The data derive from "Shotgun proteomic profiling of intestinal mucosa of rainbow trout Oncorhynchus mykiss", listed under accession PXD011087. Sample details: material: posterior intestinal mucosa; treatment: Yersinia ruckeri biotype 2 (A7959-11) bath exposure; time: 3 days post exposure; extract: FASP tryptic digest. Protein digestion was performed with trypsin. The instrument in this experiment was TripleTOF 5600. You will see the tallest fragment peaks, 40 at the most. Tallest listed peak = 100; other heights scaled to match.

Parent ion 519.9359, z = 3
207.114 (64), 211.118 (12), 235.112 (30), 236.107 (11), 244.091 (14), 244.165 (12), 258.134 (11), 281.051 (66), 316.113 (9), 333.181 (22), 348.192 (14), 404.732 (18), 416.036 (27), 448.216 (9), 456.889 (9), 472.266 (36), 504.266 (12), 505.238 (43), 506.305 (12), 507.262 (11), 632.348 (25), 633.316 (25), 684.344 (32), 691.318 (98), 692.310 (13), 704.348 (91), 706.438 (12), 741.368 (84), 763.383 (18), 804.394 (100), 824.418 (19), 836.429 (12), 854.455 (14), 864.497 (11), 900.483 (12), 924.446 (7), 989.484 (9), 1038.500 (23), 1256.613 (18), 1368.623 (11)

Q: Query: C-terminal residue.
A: Lysine, K.

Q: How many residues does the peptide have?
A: It contains 14 residues.

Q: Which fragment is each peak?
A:
504.27: y(4)
633.32: y(5)
704.35: y(6)
989.48: y(9)
472.27: b(4)
684.34: b(6)
741.37: b(7)
854.46: b(8)
211.12: b(2)-NH3
836.43: b(8)-H2O
316.11: int AED

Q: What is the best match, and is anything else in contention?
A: ARPFPDGLAEDIEK (confidence 99%)